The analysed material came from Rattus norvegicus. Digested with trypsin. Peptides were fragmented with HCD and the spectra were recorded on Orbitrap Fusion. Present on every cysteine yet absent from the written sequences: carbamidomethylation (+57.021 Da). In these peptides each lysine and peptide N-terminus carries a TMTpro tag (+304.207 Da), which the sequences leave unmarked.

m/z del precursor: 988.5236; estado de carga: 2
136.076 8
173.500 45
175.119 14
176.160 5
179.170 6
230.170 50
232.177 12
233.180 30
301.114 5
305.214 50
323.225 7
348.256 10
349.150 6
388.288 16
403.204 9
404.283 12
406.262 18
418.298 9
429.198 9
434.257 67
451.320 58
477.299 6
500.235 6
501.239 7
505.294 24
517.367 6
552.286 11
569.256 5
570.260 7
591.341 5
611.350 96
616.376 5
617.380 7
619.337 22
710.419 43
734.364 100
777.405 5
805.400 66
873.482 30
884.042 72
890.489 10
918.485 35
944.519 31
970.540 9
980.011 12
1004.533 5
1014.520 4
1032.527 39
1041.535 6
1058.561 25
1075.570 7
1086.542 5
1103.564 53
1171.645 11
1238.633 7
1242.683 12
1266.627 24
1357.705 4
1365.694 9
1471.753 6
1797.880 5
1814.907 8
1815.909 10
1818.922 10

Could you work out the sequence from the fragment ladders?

The precursor is at m/z 988.5236, its charge is 2+, and its neutral mass is 1975.033 Da.

We read the y series from the C-terminus, starting from water plus a proton (19.018):
y1 451.320: +432.302 = K(+304.21)
y2 611.350: +160.030 = C(+57.02)
y3 710.419: +99.069 = V
y4 873.482: +163.063 = Y
y5 944.519: +71.037 = A
y6 1058.561: +114.042 = N
y7 1171.645: +113.084 = L/I
y8 1242.683: +71.038 = A
y9 1357.705: +115.022 = D
y10 1471.753: +114.048 = N
The last y ion falls 504.29 short of MH+, which corresponds to a gap consistent with A + E, after taking off the terminal +304.21

Reading the b ions from the N-terminus, with a proton (1.007) as the start:
b1 434.257: +433.250 = E with the terminal +304.21
b2 505.294: +71.037 = A
b3 619.337: +114.043 = N
b4 734.364: +115.027 = D
b5 805.400: +71.036 = A
b6 918.485: +113.085 = L/I
b7 1032.527: +114.042 = N
b8 1103.564: +71.037 = A
b9 1266.627: +163.063 = Y
b10 1365.694: +99.067 = V
From: last b ion; to: whole peptide (MH+ - H2O); difference: 592.34 = a gap consistent with C(+57.02) + K(+304.21)

For the matched peptide, EANDALNAYVCK, the calculated mass is 1975.033 Da. Note that the steps do not separate L from I.

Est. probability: 99%
Fragment annotation: 451.320 [y1], 611.350 [y2], 710.419 [y3], 873.482 [y4], 944.519 [y5], 1058.561 [y6], 1171.645 [y7], 1242.683 [y8], 1357.705 [y9], 1471.753 [y10], 434.257 [b1], 505.294 [b2], 619.337 [b3], 734.364 [b4], 805.400 [b5], 918.485 [b6], 1032.527 [b7], 1103.564 [b8], 1266.627 [b9], 1365.694 [b10], 1041.535 [y6-NH3], 1014.520 [b7-H2O], 1086.542 [b8-NH3], 406.262 [a1], 477.299 [a2], 591.341 [a3], 777.405 [a5], 890.489 [a6], 1004.533 [a7], 1075.570 [a8], 1238.633 [a9], 980.011 [parent-NH3++], 301.114 [int AND], 349.150 [int NAY], 136.076 [immonium Y], 305.214 [whole tag]